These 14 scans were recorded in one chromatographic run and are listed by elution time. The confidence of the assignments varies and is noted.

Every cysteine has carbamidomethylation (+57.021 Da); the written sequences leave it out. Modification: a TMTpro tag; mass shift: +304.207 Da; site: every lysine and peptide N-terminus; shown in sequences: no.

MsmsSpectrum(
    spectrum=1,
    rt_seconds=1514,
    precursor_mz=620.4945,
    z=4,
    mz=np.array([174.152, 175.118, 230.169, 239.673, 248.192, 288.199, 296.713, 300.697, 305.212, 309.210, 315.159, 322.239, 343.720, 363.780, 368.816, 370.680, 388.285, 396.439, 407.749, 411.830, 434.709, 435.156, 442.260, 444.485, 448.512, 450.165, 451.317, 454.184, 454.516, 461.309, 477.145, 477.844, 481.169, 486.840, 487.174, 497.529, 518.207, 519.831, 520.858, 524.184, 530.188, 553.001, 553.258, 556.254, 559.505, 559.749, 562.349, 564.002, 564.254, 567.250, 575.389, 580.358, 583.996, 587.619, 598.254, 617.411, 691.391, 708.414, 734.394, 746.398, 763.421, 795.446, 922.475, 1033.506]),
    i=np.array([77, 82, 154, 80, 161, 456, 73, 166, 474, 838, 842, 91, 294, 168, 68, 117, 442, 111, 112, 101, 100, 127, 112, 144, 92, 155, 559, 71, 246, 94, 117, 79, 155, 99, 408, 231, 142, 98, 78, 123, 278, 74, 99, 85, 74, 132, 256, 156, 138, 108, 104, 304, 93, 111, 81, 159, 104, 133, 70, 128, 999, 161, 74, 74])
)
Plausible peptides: no confident match
Observed mass: 2477.949 Da

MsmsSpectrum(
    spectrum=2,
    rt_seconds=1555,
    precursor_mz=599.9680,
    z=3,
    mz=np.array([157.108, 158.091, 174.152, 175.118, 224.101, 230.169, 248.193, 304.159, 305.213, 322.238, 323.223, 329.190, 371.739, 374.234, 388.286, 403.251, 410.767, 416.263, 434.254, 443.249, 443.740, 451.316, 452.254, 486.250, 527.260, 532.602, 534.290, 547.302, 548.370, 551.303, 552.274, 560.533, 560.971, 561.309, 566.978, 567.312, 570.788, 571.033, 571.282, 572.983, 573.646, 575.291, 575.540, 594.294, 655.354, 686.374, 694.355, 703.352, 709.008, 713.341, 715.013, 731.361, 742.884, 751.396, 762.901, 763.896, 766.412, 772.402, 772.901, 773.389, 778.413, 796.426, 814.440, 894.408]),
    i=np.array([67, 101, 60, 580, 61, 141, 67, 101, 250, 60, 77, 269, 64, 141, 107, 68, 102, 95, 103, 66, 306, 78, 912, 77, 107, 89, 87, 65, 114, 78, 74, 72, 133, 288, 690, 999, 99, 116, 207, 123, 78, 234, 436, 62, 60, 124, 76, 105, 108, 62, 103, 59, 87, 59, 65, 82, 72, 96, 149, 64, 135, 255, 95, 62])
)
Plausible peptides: not identified
Observed mass: 1796.882 Da

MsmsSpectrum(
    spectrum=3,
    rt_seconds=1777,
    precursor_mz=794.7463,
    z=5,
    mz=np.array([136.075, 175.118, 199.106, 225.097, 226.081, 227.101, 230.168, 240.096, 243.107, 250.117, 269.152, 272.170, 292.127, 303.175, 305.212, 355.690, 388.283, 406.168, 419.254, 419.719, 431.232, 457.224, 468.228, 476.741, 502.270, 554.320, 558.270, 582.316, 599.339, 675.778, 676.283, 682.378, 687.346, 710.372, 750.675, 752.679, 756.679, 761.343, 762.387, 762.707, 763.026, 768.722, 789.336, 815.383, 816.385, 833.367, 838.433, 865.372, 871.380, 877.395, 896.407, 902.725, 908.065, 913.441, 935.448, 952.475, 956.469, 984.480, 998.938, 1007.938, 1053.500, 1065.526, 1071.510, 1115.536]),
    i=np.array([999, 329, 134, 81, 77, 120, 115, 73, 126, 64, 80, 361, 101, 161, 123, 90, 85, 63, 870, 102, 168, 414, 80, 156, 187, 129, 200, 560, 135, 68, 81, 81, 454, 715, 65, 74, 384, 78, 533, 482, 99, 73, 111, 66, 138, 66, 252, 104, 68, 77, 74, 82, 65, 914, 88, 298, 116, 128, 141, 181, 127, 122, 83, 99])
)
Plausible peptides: no reliable match
Observed mass: 3968.695 Da

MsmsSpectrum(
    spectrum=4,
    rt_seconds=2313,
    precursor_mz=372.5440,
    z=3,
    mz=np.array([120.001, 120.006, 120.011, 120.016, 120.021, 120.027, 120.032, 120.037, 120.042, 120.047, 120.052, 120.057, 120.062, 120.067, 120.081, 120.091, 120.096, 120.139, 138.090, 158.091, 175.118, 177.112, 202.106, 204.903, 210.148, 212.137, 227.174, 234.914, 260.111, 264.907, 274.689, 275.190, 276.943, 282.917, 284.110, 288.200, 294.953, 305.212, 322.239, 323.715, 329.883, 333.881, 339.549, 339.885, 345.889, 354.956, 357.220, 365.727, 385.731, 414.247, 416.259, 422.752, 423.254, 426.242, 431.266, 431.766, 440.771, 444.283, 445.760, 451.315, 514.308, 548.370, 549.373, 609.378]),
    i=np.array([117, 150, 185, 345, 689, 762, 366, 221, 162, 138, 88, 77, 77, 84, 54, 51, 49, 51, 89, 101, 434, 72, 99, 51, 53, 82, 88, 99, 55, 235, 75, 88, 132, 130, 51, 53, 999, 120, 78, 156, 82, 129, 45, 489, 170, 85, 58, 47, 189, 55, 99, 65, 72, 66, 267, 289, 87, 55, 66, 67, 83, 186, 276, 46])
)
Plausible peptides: unassigned
Observed mass: 1114.610 Da

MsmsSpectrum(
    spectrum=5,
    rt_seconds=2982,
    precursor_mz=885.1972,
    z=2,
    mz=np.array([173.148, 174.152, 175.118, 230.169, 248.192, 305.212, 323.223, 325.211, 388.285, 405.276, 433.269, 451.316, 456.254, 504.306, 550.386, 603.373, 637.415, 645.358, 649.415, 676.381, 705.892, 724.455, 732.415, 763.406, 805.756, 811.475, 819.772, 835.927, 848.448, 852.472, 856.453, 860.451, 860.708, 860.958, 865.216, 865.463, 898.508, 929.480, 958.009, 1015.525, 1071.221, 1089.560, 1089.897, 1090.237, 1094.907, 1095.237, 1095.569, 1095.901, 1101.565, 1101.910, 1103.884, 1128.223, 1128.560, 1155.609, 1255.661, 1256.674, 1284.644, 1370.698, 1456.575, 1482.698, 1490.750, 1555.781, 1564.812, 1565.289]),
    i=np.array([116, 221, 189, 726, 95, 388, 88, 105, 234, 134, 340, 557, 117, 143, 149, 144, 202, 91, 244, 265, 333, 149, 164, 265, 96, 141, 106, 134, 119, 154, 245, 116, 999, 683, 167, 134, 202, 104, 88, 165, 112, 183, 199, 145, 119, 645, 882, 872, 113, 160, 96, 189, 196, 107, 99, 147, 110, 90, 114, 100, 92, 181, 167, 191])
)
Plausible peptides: unknown
Observed mass: 1768.380 Da

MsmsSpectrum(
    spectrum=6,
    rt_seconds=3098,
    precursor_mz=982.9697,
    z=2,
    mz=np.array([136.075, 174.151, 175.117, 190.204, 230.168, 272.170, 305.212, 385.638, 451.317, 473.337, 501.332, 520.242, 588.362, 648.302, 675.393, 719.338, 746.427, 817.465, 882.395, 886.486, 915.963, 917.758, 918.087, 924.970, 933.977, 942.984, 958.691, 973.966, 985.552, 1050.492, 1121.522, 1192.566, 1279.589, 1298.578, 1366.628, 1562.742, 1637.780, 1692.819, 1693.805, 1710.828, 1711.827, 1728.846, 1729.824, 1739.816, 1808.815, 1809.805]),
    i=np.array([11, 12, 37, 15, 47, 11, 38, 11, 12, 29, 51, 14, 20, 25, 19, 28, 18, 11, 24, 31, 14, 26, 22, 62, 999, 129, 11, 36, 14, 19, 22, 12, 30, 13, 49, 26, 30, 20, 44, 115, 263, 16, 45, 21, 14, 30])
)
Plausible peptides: not identified
Observed mass: 1963.925 Da

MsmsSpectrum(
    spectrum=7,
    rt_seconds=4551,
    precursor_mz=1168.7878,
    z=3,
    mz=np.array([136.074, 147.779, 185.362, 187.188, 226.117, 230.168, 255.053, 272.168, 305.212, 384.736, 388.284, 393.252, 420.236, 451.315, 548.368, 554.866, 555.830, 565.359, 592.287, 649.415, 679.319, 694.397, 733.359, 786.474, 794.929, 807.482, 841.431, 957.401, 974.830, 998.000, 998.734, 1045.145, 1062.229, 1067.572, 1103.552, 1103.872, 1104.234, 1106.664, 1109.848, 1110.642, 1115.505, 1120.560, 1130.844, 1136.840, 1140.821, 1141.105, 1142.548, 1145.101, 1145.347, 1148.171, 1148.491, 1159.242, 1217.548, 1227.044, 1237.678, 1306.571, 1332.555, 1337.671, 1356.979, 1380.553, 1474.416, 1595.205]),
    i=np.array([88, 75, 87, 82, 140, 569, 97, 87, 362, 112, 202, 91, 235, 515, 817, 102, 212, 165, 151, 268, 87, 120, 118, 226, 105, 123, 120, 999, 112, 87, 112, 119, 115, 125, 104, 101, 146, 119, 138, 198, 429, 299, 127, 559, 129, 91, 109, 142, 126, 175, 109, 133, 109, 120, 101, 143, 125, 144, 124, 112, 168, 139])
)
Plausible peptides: none found
Observed mass: 3503.342 Da

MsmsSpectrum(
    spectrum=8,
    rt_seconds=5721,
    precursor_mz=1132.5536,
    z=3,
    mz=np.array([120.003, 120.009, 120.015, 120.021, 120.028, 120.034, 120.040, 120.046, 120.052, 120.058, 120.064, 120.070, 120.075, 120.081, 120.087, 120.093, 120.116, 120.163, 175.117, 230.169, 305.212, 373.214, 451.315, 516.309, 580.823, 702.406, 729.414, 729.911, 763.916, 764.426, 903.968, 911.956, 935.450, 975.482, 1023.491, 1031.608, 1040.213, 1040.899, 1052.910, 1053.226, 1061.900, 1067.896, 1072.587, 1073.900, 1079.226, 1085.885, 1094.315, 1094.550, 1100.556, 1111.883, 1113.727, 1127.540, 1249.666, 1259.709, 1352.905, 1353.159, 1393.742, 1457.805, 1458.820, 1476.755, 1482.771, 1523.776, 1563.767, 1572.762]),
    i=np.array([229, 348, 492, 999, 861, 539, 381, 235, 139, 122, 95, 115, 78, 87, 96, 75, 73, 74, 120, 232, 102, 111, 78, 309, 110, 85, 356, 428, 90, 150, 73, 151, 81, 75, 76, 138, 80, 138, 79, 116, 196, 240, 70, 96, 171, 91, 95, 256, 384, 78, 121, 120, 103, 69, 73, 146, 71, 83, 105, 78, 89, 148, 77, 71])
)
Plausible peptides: unidentified
Observed mass: 3394.639 Da

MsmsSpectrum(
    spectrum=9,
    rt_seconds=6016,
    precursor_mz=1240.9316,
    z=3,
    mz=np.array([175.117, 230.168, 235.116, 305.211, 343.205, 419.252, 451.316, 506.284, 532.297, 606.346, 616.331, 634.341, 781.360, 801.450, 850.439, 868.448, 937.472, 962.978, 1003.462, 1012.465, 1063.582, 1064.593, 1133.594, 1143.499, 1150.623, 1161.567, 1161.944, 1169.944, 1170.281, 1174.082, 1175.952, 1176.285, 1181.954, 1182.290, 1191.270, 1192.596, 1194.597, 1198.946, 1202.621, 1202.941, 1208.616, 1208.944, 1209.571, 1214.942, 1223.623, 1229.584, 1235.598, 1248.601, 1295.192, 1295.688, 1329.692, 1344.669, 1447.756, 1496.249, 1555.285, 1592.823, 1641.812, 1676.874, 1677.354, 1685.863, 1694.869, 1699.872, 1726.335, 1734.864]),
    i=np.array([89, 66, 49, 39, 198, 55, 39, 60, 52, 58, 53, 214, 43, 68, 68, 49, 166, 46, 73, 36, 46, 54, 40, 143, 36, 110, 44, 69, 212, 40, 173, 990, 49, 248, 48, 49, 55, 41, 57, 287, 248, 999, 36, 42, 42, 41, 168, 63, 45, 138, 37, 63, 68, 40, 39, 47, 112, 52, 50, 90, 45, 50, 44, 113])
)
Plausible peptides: not identified
Observed mass: 3719.773 Da

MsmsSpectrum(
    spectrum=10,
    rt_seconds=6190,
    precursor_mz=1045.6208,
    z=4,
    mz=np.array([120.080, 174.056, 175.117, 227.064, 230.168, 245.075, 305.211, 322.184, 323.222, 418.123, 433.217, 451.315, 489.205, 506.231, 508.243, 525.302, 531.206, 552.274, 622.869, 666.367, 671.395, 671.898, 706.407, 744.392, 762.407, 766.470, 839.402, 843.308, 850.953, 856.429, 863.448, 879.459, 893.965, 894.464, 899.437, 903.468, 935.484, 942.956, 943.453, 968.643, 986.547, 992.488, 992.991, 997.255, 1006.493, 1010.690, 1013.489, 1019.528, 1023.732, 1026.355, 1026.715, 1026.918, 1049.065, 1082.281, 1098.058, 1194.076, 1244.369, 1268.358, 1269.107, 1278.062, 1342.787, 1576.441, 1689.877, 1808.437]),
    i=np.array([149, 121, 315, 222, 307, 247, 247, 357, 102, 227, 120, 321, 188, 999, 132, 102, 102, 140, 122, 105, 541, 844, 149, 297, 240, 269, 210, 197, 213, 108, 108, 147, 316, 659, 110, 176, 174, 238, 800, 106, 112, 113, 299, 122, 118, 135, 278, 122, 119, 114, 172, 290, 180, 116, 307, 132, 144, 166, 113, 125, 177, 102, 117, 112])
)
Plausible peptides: no confident match
Observed mass: 4178.454 Da

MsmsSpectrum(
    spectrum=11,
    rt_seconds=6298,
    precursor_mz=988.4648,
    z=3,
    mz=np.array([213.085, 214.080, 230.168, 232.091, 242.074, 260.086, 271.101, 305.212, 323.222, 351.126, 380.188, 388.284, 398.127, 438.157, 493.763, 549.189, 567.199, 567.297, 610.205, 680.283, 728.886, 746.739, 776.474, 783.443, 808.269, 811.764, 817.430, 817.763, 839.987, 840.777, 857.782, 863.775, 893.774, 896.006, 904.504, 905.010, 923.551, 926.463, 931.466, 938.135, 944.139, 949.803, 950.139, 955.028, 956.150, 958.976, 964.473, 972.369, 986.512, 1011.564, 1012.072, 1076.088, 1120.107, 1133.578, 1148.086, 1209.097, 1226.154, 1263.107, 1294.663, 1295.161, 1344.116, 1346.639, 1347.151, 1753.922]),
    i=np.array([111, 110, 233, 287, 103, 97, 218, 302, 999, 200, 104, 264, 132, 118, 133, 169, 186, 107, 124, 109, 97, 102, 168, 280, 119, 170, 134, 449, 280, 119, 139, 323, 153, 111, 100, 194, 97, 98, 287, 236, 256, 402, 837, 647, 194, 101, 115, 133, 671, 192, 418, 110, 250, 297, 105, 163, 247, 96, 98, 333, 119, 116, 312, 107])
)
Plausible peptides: unknown
Observed mass: 2962.373 Da

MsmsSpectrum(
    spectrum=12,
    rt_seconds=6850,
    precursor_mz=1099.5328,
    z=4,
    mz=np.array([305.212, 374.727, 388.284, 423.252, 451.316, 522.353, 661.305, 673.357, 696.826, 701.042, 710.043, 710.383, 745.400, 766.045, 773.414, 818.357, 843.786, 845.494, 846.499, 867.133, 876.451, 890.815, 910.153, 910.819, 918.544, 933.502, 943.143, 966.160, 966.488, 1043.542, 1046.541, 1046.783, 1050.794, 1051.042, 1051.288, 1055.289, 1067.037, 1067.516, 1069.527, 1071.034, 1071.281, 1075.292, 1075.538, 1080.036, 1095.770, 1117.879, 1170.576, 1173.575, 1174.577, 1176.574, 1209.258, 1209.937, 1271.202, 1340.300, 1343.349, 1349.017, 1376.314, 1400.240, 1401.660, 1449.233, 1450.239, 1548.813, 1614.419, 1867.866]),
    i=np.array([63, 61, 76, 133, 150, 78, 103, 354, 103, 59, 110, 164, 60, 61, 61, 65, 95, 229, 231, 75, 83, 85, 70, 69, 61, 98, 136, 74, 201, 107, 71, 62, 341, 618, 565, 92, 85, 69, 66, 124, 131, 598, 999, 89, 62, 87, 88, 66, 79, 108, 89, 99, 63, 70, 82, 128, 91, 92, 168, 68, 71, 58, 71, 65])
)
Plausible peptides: unassigned
Observed mass: 4394.102 Da

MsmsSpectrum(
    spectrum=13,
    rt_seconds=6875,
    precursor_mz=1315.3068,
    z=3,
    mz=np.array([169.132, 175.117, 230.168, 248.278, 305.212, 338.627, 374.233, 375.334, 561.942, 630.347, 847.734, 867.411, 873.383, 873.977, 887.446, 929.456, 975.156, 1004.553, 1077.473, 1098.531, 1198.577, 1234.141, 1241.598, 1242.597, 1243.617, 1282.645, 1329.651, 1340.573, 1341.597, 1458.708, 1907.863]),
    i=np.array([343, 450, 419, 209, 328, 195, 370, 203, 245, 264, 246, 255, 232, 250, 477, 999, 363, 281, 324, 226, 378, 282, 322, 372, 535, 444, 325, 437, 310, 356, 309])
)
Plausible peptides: no peptide assigned
Observed mass: 3942.899 Da

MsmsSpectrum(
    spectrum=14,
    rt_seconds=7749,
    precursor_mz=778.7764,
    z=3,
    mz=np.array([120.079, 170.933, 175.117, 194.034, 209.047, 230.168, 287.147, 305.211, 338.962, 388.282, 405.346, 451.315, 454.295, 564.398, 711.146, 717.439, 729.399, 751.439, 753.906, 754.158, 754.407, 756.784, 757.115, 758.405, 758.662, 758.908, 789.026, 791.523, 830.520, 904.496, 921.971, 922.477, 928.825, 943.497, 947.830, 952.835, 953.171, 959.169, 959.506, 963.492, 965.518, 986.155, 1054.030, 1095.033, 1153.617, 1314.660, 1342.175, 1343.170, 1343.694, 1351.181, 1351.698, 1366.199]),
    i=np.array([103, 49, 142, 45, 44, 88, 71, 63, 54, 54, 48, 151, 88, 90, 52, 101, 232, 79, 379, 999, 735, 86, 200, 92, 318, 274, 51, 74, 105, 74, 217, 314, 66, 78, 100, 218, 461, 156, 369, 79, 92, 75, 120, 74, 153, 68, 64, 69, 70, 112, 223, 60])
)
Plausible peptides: unidentified
Observed mass: 2333.307 Da

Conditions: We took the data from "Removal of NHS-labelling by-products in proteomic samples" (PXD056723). The study's record names Homo sapiens and Bos taurus. Sample details: strain: Expi293; material: cell line tryptic peptides; treatment: pooled quench conditions; extract: phosphopeptide enriched (Zr IMAC); pooled channels: Tris, hydroxylamine, methylamine quench. Cleavage enzyme: trypsin. Acquisition details: instrument Orbitrap Ascend, fragmentation HCD.